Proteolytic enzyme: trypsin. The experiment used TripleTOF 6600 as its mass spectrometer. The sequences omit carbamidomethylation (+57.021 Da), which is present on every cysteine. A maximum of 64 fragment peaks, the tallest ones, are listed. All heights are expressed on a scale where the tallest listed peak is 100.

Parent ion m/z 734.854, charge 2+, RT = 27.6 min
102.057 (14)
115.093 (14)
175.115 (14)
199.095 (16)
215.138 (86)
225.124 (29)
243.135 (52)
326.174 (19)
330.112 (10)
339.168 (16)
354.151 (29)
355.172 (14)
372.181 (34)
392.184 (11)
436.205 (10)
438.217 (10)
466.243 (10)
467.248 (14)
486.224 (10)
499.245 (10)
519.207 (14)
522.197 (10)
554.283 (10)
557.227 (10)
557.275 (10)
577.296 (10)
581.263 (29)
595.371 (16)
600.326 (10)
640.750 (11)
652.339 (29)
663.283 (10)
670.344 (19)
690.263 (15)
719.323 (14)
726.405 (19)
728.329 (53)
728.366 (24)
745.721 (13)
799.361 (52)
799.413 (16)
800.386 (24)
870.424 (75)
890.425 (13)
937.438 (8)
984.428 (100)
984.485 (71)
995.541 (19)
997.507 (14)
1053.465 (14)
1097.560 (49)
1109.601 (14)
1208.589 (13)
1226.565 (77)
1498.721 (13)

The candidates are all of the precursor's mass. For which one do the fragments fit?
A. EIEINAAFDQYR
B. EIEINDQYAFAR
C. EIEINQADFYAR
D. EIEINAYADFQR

A
Matched ions (b and y): 9 for A, 5 for B, 5 for C and 6 for D.

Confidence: 0.99
Annotation: 215.138: a2 | 225.124: b2-H2O | 243.135: b2 | 372.181: b3 | 466.243: y3 | 467.248: b4-H2O | 581.263: y4 | 652.339: b6-H2O | 670.344: b6 | 728.329: y5 | 799.361: y6 | 870.424: y7 | 1208.589: y10-H2O | 1226.565: y10